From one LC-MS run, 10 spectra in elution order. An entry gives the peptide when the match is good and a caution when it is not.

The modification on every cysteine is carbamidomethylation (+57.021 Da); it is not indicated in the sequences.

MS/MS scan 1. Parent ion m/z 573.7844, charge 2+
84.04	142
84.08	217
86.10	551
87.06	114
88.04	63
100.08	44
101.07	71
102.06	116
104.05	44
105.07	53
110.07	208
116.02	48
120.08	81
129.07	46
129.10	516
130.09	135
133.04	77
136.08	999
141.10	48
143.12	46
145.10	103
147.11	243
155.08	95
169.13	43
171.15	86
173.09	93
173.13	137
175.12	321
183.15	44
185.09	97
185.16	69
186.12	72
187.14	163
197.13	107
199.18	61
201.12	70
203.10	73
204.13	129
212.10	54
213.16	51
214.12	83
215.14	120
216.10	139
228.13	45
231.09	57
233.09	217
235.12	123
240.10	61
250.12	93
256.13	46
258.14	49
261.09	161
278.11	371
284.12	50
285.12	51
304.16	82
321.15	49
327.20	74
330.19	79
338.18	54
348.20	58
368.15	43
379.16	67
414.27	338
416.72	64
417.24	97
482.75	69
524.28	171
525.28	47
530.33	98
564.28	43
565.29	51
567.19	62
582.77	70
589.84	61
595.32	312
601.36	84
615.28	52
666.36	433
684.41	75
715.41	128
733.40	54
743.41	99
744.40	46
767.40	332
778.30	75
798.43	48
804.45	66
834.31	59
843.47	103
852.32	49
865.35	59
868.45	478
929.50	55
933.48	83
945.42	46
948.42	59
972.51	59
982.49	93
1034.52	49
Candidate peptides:
1) YNTTAASVYR with an M+1 precursor, 0.99
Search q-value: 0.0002
Peak annotations: 136.08 (immonium Y), 868.45 (y8), 666.36 (y6), 278.11 (b2), 767.40 (y7), 175.12 (y1), 595.32 (y5), 524.28 (y4), 261.09 (b2-NH3), 87.06 (immonium N), 250.12 (a2), 982.49 (y9), 482.75 (y9-H2O++), 379.16 (b3), 338.18 (y2), 258.14 (int(ASV)), 321.15 (y2-NH3), 564.28 (parent-H2O++)

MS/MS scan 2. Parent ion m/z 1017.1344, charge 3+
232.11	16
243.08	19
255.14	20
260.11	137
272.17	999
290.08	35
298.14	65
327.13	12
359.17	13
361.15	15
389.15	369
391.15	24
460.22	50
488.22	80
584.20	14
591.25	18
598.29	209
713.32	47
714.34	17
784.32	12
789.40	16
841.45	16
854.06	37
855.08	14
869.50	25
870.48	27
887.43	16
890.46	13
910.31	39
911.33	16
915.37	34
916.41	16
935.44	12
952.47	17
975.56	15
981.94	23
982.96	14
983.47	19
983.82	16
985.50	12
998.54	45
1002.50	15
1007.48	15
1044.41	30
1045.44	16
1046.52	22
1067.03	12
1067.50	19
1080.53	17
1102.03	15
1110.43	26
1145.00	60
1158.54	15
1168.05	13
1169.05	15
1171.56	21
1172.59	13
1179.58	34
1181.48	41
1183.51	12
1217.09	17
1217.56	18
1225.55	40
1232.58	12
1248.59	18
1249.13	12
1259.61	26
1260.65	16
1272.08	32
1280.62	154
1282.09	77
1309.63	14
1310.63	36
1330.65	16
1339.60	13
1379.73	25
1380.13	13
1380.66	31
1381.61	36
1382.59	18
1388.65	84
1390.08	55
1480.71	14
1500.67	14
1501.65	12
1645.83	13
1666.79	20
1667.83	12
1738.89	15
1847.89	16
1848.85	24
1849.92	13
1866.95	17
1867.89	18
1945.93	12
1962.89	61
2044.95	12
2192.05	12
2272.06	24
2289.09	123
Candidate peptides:
1) VCEVPFNSTNKYQVSIHESDDPNDPR with an M+2 precursor, 0.90
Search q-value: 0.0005
Peak annotations: 272.17 (y2), 389.15 (b3), 598.29 (y5), 260.11 (b2), 488.22 (b4), 460.22 (a4), 713.32 (y6), 1181.48 (y10), 1225.55 (b21++), 1381.61 (y12), 290.08 (int(CE)), 915.37 (y8), 1272.08 (y22-NH3++), 1044.41 (y9), 255.14 (y2-NH3), 1666.79 (b14), 591.25 (y10++), 714.34 (b6-H2O), 232.11 (a2), 1102.03 (b19-NH3++), 1007.48 (y17++), 361.15 (a3), 1002.50 (b17++), 1158.54 (y20++), 1168.05 (b20++), 359.17 (int(PFN)), 327.13 (int(DPN)), 1067.03 (b18++)

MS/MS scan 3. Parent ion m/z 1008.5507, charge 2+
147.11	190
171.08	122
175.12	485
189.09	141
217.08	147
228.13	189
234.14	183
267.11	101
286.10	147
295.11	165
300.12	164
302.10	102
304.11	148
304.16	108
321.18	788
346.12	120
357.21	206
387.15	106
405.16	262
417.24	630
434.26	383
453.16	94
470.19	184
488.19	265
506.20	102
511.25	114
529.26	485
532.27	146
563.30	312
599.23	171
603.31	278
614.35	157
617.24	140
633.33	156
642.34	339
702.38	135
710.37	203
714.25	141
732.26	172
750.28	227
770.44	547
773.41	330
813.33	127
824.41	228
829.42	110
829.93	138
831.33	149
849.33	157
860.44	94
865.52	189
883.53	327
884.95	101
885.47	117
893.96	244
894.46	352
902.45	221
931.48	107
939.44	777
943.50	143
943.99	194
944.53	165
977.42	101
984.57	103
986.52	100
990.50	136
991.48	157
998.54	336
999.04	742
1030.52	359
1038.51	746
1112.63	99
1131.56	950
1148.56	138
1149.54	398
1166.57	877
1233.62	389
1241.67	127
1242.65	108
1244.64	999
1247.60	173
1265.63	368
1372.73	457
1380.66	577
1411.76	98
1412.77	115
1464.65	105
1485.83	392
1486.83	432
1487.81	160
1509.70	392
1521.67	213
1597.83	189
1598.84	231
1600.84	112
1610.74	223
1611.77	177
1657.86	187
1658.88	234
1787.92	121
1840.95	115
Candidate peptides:
1) KVEGDLKLTQEAVADLER with an M+2 precursor, 0.99
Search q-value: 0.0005
Peak annotations: 1244.64 (y11), 1131.56 (y10), 999.04 (parent-NH3++), 417.24 (y3), 770.44 (b7), 175.12 (y1), 529.26 (b5), 1372.73 (y12), 1486.83 (y13 isotope), 1485.83 (y13), 1030.52 (y9), 894.46 (y16++ isotope), 642.34 (b6), 998.54 (parent-H2O++), 773.41 (y7), 883.53 (b8), 603.31 (y5), 893.96 (y16++), 1658.88 (y15 isotope), 1598.84 (b15 isotope), 902.45 (y8), 357.21 (b3), 1597.83 (b15), 865.52 (b8-H2O), 1657.86 (y15), 614.35 (a6), 532.27 (y4), 943.50 (y17++), 702.38 (y6), 1241.67 (b11), 1412.77 (b13 isotope), 511.25 (b5-H2O), 1600.84 (y14), 304.16 (y2), 984.57 (b9), 302.10 (int(EGD)), 884.95 (y16-H2O++), 1112.63 (b10), 1411.76 (b13)

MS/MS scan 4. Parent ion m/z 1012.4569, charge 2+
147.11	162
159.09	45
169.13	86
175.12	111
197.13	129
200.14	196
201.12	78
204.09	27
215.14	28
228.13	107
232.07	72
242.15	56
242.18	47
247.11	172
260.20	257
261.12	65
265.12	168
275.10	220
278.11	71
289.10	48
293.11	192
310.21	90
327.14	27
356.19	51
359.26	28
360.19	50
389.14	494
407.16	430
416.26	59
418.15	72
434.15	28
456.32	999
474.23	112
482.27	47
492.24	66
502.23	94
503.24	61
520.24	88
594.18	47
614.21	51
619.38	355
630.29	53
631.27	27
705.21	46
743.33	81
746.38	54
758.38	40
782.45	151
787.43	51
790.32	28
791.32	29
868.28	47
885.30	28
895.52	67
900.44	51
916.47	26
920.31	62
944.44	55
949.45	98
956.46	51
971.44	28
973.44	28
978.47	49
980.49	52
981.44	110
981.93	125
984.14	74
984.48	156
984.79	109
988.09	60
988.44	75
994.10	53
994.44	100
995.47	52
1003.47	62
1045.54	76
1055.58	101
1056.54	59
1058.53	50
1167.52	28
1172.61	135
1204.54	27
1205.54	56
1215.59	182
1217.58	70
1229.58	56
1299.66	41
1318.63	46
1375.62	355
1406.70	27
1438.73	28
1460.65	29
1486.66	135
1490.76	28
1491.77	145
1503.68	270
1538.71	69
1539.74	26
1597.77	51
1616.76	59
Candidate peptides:
1) EYNIQCCCLYYPVLK with an M+1 precursor, 0.99
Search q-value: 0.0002
Peak annotations: 456.32 (y4), 389.14 (b3-H2O), 407.16 (b3), 619.38 (y5), 1375.62 (y10), 1503.68 (y11), 260.20 (y2), 275.10 (b2-H2O), 200.14 (int(NI-CO)), 293.11 (b2), 1215.59 (y9), 265.12 (a2), 147.11 (y1), 782.45 (y6), 1486.66 (y11-NH3), 197.13 (int(PV)), 228.13 (int(NI)), 502.23 (b4-H2O), 310.21 (int(PVL)), 520.24 (b4), 169.13 (int(PV-CO)), 278.11 (int(YN)), 895.52 (y7), 261.12 (int(YP)), 1616.76 (y12), 242.15 (int(IQ)), 630.29 (b5-H2O), 356.19 (int(NIQ)), 360.19 (int(YPV)), 289.10 (int(QC)), 594.18 (int(CCCL)), 242.18 (y2-H2O), 791.32 (b6-H2O isotope), 359.26 (y3), 790.32 (b6-H2O), 434.15 (int(CCL)), 631.27 (b5-NH3)

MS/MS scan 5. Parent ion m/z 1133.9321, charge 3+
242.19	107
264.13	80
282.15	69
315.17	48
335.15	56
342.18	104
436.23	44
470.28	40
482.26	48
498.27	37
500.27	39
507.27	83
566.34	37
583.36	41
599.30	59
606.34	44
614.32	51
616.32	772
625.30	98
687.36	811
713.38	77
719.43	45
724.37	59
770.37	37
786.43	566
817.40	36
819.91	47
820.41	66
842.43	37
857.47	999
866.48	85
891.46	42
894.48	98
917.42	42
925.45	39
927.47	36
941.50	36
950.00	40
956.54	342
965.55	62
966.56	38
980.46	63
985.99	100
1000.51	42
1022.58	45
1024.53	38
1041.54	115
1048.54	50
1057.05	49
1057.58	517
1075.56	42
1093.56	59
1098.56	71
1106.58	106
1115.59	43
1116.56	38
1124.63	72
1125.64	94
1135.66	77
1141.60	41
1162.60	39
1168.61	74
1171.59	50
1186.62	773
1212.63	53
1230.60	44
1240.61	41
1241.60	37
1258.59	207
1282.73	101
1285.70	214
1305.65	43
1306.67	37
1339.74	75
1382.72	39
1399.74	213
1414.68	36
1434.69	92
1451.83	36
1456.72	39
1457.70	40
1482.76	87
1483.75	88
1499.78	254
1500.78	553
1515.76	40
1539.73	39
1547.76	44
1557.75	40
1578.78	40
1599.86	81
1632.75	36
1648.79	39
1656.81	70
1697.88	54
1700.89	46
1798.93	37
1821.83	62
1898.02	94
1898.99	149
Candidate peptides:
1) LKPPFPADVGLFGCPTTVTNVETVAVAPAICR with an M+2 precursor, 0.99
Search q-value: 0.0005 | Source protein: NADH dehydrogenase [ubiquinone] flavoprotein 1, mitochondrial (100122492, A0A7M6UM57)
Peak annotations: 857.47 (y8), 687.36 (y6), 1186.62 (y11), 616.32 (y5), 786.43 (y7), 1500.78 (y14), 1057.58 (y10), 956.54 (y9), 1499.78 (b14), 1285.70 (y12), 1399.74 (y13), 1898.99 (y18), 242.19 (b2), 1106.58 (b21++), 342.18 (int(PPF)), 1282.73 (b12), 625.30 (int(PPFPAD)), 1898.02 (b18), 1483.75 (y14-NH3), 1482.76 (b14-NH3), 866.48 (b8), 1599.86 (y15), 1135.66 (b11), 1339.74 (b13), 1168.61 (y11-H2O), 965.55 (b9), 599.30 (y5-NH3), 335.15 (y2), 1697.88 (b16), 1212.63 (b23-H2O++), 614.32 (int(PTTVTN)), 1048.54 (b20-NH3++), 1057.05 (b20++), 315.17 (int(VTN)), 1700.89 (y16), 1022.58 (b10), 891.46 (b17-NH3++), 583.36 (b5), 470.28 (int(KPPF)), 1578.78 (y30++), 950.00 (y18++), 500.27 (int(PTTVT)), 1382.72 (y13-NH3), 1162.60 (b22-NH3++), 1798.93 (b17), 566.34 (b5-NH3), 1306.67 (b25++), 842.43 (y16-NH3++), 941.50 (y18-NH3++)

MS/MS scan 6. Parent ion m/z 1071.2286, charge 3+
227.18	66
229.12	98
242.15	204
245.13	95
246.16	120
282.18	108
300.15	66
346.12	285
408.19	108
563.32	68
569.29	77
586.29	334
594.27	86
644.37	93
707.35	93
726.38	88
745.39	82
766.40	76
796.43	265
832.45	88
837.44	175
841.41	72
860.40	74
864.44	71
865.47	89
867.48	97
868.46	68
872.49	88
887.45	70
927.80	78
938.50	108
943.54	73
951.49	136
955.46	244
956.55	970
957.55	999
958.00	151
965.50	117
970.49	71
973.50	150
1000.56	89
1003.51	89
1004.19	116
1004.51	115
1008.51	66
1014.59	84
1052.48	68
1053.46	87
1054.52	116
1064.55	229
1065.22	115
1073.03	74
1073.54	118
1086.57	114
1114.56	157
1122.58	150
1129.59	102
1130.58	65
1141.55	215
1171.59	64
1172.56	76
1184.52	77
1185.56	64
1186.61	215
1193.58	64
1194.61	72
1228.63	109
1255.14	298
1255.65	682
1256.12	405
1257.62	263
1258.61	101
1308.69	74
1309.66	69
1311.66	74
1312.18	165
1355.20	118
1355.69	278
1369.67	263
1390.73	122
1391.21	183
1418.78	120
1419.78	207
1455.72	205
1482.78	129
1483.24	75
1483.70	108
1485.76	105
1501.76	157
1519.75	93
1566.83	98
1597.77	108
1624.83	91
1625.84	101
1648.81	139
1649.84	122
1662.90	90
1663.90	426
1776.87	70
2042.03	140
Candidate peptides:
1) SLVEASLHQVEIEIESVRVQLEEESEAR with an M+3 precursor, 0.80
2) SLVEASLHQ[Deamidated]VEIEIESVRVQLEEESEAR with an M+2 precursor, 0.10
The extra dalton could be deamidation or an isotope peak.
Source protein: Paramyosin (100114679, A0A7M7H8N9)
Peak annotations under the best match: 1255.65 (y21++ isotope), 586.29 (y10-H2O++), 1255.14 (y21++), 1064.55 (parent-NH3+++), 1186.61 (y20++), 837.44 (b8), 1122.58 (y19++), 1390.73 (y24++), 246.16 (y2), 1355.20 (y23++), 1073.54 (y18++ isotope), 965.50 (b9), 282.18 (b3-H2O), 1003.51 (y26+++), 569.29 (b6-H2O), 1172.56 (y10-NH3), 766.40 (y13++), 1073.03 (y18++), 1311.66 (y22++), 970.49 (y25+++), 887.45 (y15++), 1008.51 (y17++)

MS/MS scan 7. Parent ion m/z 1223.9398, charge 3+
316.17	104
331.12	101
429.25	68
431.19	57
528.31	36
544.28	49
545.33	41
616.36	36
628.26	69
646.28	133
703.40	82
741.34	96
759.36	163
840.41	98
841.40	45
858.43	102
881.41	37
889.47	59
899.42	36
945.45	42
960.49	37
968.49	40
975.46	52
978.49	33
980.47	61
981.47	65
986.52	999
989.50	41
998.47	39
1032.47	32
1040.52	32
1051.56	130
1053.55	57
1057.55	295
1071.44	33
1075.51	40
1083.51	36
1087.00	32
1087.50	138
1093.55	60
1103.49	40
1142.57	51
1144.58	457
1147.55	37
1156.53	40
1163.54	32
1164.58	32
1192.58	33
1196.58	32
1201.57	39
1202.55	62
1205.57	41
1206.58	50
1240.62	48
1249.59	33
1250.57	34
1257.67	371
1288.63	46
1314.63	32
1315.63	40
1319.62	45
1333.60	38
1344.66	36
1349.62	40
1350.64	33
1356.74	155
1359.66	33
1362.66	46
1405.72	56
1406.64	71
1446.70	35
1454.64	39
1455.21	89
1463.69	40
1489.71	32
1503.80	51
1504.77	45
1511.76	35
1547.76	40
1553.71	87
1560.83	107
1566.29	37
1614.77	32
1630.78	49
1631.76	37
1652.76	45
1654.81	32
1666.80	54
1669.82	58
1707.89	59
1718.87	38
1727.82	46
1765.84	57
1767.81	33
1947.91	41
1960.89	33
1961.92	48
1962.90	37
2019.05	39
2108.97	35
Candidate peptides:
1) SQDPFAIVSFNASHSDSGLFGFVLSAPGESAGELVK with an M+2 precursor, 0.99
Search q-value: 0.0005 | Source protein: Cytochrome b-c1 complex subunit 2, mitochondrial (100124277, A0A7M6UFT2)
Peak annotations: 986.52 (y10), 1144.58 (y12), 1257.67 (y13), 1057.55 (y11), 759.36 (b7), 1356.74 (y14), 646.28 (b6), 1560.83 (y16), 316.17 (int(PFA)), 858.43 (b8), 331.12 (b3), 840.41 (b8-H2O), 1455.21 (y29++), 1553.71 (b31-NH3++), 703.40 (y7), 429.25 (int(PFAI)), 1707.89 (y17), 889.47 (y9), 431.19 (int(DPFA)), 1503.80 (y15), 1206.58 (b11), 1240.62 (y13-NH3), 1288.63 (y26++), 841.40 (b8-NH3), 945.45 (b9), 545.33 (y5), 968.49 (y10-H2O), 1075.51 (b10-NH3), 1156.53 (b22++), 528.31 (int(PFAIV)), 616.36 (y6), 1446.70 (y29-NH3++), 1511.76 (y30++), 1960.89 (b19), 1040.52 (y21++)

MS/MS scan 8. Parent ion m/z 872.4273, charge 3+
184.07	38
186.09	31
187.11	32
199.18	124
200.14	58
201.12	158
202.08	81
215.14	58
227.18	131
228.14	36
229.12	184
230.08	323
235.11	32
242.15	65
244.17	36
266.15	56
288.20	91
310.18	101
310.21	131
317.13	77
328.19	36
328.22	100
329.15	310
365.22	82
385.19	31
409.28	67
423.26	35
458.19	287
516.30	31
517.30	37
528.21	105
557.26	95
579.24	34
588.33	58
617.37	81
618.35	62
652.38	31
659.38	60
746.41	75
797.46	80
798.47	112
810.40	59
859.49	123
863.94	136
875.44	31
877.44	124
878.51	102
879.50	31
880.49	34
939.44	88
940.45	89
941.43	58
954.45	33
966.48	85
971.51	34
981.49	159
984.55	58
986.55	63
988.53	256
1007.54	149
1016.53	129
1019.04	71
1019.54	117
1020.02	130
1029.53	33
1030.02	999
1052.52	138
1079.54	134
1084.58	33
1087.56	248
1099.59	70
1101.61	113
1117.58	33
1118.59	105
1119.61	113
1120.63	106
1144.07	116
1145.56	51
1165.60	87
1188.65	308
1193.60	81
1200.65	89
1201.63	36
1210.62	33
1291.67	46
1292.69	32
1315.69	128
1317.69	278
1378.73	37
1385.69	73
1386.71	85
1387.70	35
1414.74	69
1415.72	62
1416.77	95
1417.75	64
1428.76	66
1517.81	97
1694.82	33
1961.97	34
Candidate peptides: unknown

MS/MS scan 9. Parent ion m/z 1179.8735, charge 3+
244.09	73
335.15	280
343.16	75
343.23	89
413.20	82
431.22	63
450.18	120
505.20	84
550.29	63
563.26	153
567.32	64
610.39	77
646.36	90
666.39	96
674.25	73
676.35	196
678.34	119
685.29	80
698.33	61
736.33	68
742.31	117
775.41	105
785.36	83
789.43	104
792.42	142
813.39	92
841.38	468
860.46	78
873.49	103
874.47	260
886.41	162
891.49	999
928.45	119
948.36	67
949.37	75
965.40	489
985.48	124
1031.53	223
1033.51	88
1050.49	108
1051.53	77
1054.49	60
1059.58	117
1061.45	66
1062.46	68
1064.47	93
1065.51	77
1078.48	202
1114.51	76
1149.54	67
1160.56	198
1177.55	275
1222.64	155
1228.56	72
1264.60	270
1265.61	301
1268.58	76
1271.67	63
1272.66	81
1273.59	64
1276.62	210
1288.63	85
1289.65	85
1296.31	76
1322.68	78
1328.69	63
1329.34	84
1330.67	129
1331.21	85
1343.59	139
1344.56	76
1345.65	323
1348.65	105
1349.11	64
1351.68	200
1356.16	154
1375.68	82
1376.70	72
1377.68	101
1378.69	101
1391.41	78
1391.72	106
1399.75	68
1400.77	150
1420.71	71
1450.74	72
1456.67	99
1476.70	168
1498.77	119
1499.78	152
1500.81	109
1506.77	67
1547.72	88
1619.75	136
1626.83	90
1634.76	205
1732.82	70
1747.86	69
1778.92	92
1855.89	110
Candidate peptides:
1) AEHEFAGVPCGIMDQFISAMGQEGNALLLDCR with an M+1 precursor, 0.80
2) AEHEFAGVPCGIMDQ[Deamidated]FISAMGQEGNALLLDCR, 0.20
The extra dalton could be deamidation or an isotope peak.
Source protein: Galactokinase (100120082, A0A7M7G1E9)
Peak annotations under the best match: 841.38 (b8), 1345.65 (y12), 335.15 (y2), 1031.53 (y9), 1634.76 (y15), 1160.56 (y10), 676.35 (y5), 1476.70 (y13), 563.26 (y4), 450.18 (y3), 742.31 (b7), 789.43 (y6), 813.39 (a8), 1547.72 (y14), 1288.63 (y11), 685.29 (b6), 860.46 (y7), 1268.58 (b12), 1747.86 (y16)

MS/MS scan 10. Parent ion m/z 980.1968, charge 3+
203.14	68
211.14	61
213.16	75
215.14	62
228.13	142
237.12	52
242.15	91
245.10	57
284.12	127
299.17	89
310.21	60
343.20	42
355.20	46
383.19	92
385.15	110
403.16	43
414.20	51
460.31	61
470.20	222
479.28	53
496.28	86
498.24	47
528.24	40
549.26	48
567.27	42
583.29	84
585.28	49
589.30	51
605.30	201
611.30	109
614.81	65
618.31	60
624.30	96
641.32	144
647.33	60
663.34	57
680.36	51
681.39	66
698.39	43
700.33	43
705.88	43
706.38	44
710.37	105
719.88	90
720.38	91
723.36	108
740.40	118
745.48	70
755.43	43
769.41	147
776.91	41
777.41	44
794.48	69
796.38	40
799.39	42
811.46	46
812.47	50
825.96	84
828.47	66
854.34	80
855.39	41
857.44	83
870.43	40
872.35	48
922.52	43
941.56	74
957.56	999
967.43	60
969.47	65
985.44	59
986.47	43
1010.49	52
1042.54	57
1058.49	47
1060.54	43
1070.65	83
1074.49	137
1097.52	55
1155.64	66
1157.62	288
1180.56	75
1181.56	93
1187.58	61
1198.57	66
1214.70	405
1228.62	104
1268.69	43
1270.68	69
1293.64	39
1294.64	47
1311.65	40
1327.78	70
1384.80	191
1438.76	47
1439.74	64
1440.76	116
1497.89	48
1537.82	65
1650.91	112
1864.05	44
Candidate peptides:
1) NIADNLVDNGATLQLGIGSIPDATLSLLK with an M+2 precursor, 0.65
2) NIADNLVDNGATLQ[Deamidated]LGIGSIPDATLSLLK with an M+1 precursor, 0.25
The extra dalton could be deamidation or an isotope peak.
Source protein: Acetyl-CoA hydrolase (A0A7M7QU47)
Peak annotations under the best match: 957.56 (y9), 1214.70 (y12), 1384.80 (y14), 641.32 (b6), 228.13 (b2), 284.12 (int(PDA)), 740.40 (b7), 723.36 (b7-NH3), 624.30 (b6-NH3), 1181.56 (b12-NH3), 299.17 (b3), 1070.65 (y10), 1180.56 (b12-H2O), 1327.78 (y13), 745.48 (y7), 1198.57 (b12), 969.47 (b9), 460.31 (y4), 1097.52 (b11), 479.28 (y9++), 414.20 (b4), 585.28 (int(PDATLS)), 1497.89 (y15), 1294.64 (b13-NH3), 355.20 (int(GSIP)), 343.20 (int(TLQ)), 1311.65 (b13), 528.24 (b5), 1293.64 (b13-H2O)

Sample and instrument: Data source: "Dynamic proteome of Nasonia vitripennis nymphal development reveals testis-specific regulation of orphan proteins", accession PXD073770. This one is from Nasonia vitripennis. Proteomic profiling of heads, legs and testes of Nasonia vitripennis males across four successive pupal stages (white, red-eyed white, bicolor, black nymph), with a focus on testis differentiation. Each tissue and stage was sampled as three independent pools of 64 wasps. The proteins underwent trypsin digestion. Source instrument: Q Exactive HF.